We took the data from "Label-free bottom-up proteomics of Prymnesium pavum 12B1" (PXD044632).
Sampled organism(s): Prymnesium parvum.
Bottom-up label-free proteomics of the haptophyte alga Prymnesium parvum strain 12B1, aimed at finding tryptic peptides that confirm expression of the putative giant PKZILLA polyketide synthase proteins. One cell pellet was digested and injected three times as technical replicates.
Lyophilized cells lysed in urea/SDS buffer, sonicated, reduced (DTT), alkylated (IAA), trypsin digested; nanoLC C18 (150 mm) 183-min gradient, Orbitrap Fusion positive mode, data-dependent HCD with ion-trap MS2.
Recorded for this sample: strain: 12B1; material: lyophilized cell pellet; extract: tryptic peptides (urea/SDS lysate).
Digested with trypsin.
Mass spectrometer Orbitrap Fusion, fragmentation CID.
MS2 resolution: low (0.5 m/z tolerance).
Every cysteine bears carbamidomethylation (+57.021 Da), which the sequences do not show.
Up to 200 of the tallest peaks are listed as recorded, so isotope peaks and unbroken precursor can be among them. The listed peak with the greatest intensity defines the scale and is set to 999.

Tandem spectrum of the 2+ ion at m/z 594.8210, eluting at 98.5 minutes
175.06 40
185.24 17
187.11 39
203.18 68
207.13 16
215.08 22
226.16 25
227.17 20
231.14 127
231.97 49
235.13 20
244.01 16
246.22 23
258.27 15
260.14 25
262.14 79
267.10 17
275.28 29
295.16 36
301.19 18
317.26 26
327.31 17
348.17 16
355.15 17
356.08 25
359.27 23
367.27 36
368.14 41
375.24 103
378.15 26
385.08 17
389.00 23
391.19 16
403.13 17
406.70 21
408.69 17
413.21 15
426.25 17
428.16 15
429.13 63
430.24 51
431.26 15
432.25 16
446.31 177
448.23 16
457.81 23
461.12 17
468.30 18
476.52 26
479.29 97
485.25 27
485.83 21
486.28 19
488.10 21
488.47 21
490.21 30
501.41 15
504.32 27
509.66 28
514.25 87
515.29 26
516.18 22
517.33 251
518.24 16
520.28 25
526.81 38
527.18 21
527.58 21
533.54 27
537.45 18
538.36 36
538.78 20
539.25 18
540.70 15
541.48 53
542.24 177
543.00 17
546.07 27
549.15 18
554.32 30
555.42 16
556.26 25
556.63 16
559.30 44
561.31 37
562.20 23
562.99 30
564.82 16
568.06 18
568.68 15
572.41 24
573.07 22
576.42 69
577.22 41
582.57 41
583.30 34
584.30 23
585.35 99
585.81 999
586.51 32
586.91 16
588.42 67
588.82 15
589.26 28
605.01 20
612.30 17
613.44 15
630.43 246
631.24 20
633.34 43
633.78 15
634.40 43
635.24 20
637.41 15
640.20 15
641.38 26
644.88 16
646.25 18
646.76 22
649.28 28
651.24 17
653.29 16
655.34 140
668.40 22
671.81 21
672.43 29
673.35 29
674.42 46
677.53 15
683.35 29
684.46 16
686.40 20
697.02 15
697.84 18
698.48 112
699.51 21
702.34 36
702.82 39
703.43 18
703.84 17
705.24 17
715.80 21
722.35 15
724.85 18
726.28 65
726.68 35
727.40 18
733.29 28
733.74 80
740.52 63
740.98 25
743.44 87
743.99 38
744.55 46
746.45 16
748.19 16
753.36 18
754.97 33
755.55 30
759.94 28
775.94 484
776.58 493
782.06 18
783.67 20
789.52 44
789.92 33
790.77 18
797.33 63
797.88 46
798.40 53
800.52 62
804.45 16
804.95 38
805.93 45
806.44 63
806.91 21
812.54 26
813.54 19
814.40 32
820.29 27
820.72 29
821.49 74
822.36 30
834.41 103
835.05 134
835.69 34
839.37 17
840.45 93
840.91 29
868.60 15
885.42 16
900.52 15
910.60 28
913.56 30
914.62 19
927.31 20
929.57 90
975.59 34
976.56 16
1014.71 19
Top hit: QMEGLLAALSR (high, 99%)
Molecular formula: C50H89N15O16S; Precursor error: -4.9 ppm; Backbone bonds with an ion: 8 of 10; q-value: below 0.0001; Protein: Adenylate kinase (AB1Y20_020634, A0AB34JXS7); Position in protein: 193-203; Observed mass: 1187.627 Da; Residues the ladder does not order: Q1-M2, G4-L5
Fragment ions: 175.06 is y(1), 260.14 is b(2), 262.14 is y(2), 375.24 is y(3), 429.13 is b(4)-NH3, 446.31 is y(4), 517.33 is y(5), 518.24 is y(5) isotope, 542.24 is b(5)-NH3, 559.30 is b(5), 585.81 is precursor-H2O++, 630.43 is y(6), 631.24 is y(6) isotope, 655.34 is b(6)-NH3, 672.43 is b(6), 743.44 is b(7) or y(7), 800.52 is y(8), 814.40 is b(8), 929.57 is y(9)